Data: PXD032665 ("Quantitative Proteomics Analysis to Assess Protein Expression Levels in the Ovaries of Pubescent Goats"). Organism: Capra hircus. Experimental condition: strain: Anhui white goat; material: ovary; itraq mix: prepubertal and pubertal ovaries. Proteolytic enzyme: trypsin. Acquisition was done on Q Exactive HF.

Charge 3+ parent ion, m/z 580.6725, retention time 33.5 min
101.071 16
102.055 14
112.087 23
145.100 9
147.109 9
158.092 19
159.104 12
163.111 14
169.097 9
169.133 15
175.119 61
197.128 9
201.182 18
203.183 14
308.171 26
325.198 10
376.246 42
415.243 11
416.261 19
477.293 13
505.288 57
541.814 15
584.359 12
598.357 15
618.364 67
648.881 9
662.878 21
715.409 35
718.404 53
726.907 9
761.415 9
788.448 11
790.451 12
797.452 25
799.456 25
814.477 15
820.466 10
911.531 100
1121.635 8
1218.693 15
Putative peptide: [iTRAQ8plex]-AEPARPVGLEQLR
Est. probability: 0.99
Other candidates: none
Modified residues: an iTRAQ 8-plex tag on the N-terminus
Monoisotopic mass: 1738.9997 Da
Share of listed intensity explained: 79%
Bonds covered: 10 of 12
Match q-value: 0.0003
Protein match: Acireductone dioxygenase (ADI1, A0A452EWZ2)
Organism: Capra hircus
Fragment assignments:
* 911.531 = y8
* 618.364 = y11^2
* 175.119 = y1
* 505.288 = b2
* 718.404 = b11-NH3^2
* 376.246 = b1
* 715.409 = y6
* 797.452 = y7-NH3
* 112.087 = R-NH3 immonium
* 662.878 = b10^2
* 158.092 = y1-NH3
* 416.261 = y3
* 101.071 = Q immonium
* 541.814 = b8^2
* 598.357 = b9^2
* 1218.693 = y11-NH3
* 169.133 = PV-CO internal
* 814.477 = y7
* 102.055 = E immonium
* 477.293 = a2
* 415.243 = b5^2
* 325.198 = PAR internal
* 169.097 = PA internal
* 726.907 = b11^2
* 197.128 = PV internal
* 1121.635 = y10-NH3